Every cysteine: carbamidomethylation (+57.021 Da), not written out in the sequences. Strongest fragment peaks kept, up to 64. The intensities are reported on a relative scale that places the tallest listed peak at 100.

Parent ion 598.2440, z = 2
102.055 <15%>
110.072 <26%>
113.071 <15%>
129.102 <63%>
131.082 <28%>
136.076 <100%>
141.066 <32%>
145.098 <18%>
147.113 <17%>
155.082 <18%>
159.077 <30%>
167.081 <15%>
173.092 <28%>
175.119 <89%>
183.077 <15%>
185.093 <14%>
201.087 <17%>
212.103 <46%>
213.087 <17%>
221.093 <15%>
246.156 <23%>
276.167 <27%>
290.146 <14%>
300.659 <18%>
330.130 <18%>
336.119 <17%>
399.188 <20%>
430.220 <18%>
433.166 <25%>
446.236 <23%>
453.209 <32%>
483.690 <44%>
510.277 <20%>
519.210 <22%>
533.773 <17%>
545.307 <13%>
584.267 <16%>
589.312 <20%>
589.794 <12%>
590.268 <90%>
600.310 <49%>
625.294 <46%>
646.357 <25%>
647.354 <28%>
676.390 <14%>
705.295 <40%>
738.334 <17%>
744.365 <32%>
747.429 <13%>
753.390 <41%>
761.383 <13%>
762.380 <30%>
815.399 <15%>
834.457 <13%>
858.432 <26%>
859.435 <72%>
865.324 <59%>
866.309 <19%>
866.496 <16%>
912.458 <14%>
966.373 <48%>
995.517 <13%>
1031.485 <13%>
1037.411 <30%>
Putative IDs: {"GTATCDHYDR": "99%"}
Mods: only the fixed ones | Chemical formula: C47H70N16O19S | Mass error: +0.9 ppm | Explained intensity: 46% | Cleavages seen: 8 of 9 | Precursor neutral mass: 1194.473 Da | Cleavage: one end was not made by the enzyme
Fragment assignments: y1 = 175.119, y2 = 290.146, y3 = 453.209, y4 = 590.268, y5 = 705.295, y6 = 865.324, y6++ = 433.166, y7 = 966.373, y7++ = 483.690, y8 = 1037.411, y8++ = 519.210, b2 = 159.077, b2-H2O = 141.066, b3-H2O = 212.103, a2 = 131.082, TA-CO internal = 145.098, TA-H2O internal = 155.082, TA internal = 173.092, Imm-H = 110.072, Imm-Y = 136.076

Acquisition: The sample was obtained from Dreissena rostriformis bugensis. The sample: material: digestive gland. The digesting enzyme was trypsin. MS used: Q Exactive HF-X.